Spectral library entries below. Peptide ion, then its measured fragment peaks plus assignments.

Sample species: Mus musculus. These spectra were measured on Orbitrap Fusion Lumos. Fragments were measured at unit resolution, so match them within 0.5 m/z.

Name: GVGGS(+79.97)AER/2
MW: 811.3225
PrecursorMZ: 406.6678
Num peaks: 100
129.2 999 a2
130.1 136
136.1 21
140.1 22
141.1 31
147.1 45
155.1 27
157.0 142 b2
158.0 58
167.0 37
169.1 23
171.1 36
175.1 222 y1
176.0 26
177.0 22
181.1 19
184.1 27
185.1 21
195.2 38
197.1 20
199.1 59
201.1 20
204.1 23
209.1 31
214.2 22
219.1 20
222.6 44
226.1 23
227.1 63
228.3 22
229.4 20
237.0 24
238.1 45
244.1 28
245.2 20
247.2 21
249.2 22
251.2 154 y5-H3PO4 2+
252.0 41
255.1 42
258.3 28
264.2 26
265.2 21
269.2 44
270.1 41
272.2 49
273.3 24
274.3 21
276.1 19
278.1 21
279.5 32
280.2 19
286.1 26
287.2 23
295.2 22
299.0 21
304.1 51 y2
305.1 28
306.1 20
307.3 19
309.2 28
314.3 21
322.1 19
326.2 24
329.2 27
338.2 19
340.1 44 b5-H3PO4
341.0 30
343.2 23
349.1 38
357.4 19
358.2 24
361.1 21
362.3 23
363.3 31
366.3 22
375.2 63 y3
376.3 28
378.2 22
379.2 47
384.2 25
389.2 47
390.2 19
399.2 22
427.2 38
444.3 65 y4-H3PO4
498.6 19
501.3 74 y5-H3PO4
502.3 22 y5-H3PO4 M+1
523.3 27
524.3 20
528.3 42
540.3 60 b7-H3PO4
541.3 62
542.3 23
558.3 778 y6-H3PO4
559.3 280 y6-H3PO4 M+1
576.3 59
577.3 27
656.3 34
Confidence: confident, 99%

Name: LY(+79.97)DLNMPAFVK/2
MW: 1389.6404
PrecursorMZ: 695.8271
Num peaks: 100
129.2 330 y1-H2O
130.1 293
136.1 408
137.1 154
141.1 124
147.1 393 y1
157.1 130
159.1 135
167.1 232
169.1 620
175.1 369
181.1 127
183.1 164
185.2 160
195.1 177
197.2 241
199.2 167
201.2 304
211.2 148
213.1 134
215.2 125
216.1 375
217.1 166
219.2 125
226.1 139
228.1 163 y2-H2O
229.0 209
241.1 146
244.1 244
246.2 347 y2
251.1 203
252.1 226
253.1 122
259.1 141
262.1 112
266.1 308
272.1 126
280.1 386
284.1 119
295.2 170
298.3 117
301.2 112
308.2 122
313.2 121
316.2 487
324.2 113
329.1 586 a2
339.1 187 b2-H2O
343.2 229
356.2 185
357.1 455 b2
358.1 135 b2 M+1
363.2 123
364.1 365
365.3 123
378.1 142
379.2 143
387.2 195
393.3 437 y3
395.2 138
400.2 122
415.2 343
424.2 176
425.3 122
434.3 146
448.2 120
464.3 160 y4
472.1 999 b3
473.1 241 b3 M+1
474.2 124
476.2 175
498.2 119
504.2 152
510.2 114
518.3 124
521.3 242
546.3 208
549.3 262
561.3 768 y5
562.3 324 y5 M+1
569.2 112
574.4 115
586.3 128
592.4 521
596.6 140
597.4 112
599.1 125
674.3 156
692.4 189 y6
699.3 145 b5
702.5 125
705.4 739
806.5 220 y7
818.5 696
830.4 143 b6
931.5 251
1028.6 678
1034.6 245 y9
1035.6 113 y9 M+1
1097.6 209
Confidence: confident, 99%

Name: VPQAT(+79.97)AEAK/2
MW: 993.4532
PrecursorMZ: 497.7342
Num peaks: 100
129.1 892 y1-H2O
130.1 390
136.1 188
147.2 592 y1
153.1 128
157.1 168
158.0 132
159.1 126
167.1 143
169.1 192
173.1 132
175.1 744
181.1 147
183.1 143
185.1 166
191.2 133
195.1 149
201.1 143
218.2 384 y2
224.0 139
225.2 133
226.2 320
238.2 128
244.1 122
252.0 129
255.3 152
262.2 153
272.2 319
276.4 179
280.2 120
286.3 147
295.2 148
297.4 213
312.1 191
317.1 228
323.2 140
337.1 152
339.3 119
341.1 131
342.1 136
347.2 166 y3
348.4 141
353.2 133
354.3 178
358.3 177
361.2 146
368.3 162
369.4 225
371.2 268
379.1 153
380.1 233
381.2 136
383.4 199
387.2 130
390.3 271
391.3 274
397.4 227
398.3 151
399.4 999
400.3 173
404.9 134
408.3 210
409.9 178
411.0 154
412.4 235
417.0 195
418.3 331 y4
419.1 119 y4 M+1
421.6 141
422.3 198
425.4 130
427.3 581
431.2 152
434.4 220
439.4 188
440.5 405
448.4 588
449.3 960
451.3 154
452.3 154
453.3 121
457.3 128
458.3 527
459.6 147
465.6 229
468.3 134
479.3 208 b5-H3PO4
480.3 285
501.3 221 y5-H3PO4
507.2 127
518.3 175
527.2 181
572.4 415 y6-H3PO4
573.5 213
580.3 126
647.5 127
682.4 130
683.5 222
700.4 158 y7-H3PO4
797.5 155 y8-H3PO4
Confidence: confident, 99%